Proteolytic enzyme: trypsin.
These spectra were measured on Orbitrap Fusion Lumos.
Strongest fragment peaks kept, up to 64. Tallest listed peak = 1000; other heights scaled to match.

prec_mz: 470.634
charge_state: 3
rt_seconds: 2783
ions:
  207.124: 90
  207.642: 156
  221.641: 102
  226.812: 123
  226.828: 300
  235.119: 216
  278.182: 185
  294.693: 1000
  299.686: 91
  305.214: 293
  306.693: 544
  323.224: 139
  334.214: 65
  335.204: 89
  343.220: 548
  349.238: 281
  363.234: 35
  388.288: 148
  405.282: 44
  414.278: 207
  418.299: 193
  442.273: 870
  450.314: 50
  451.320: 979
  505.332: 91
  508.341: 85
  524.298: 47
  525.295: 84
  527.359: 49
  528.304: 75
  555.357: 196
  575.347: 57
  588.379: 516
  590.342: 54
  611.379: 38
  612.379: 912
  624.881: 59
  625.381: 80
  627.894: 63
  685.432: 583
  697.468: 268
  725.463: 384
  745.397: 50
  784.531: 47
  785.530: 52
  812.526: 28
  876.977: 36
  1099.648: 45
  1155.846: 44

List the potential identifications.
1) [TMTpro]-HLGIPHK[TMTpro] [near certain, 99%]

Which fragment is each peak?
y1 at 451.320; y2 at 588.379; y2^2+ at 294.693; y3 at 685.432; y3^2+ at 343.220; b1 at 442.273; b1^2+ at 221.641; b2 at 555.357; b2^2+ at 278.182; b3 at 612.379; b3^2+ at 306.693; b4 at 725.463; b4^2+ at 363.234; a1 at 414.278; a2 at 527.359; a4 at 697.468; int. PH-28 at 207.124; int. PH at 235.119; cleaved tag at 305.214

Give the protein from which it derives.
7-cyano-7-deazaguanine synthase (queC, Q6MKZ5), residues 57 to 63.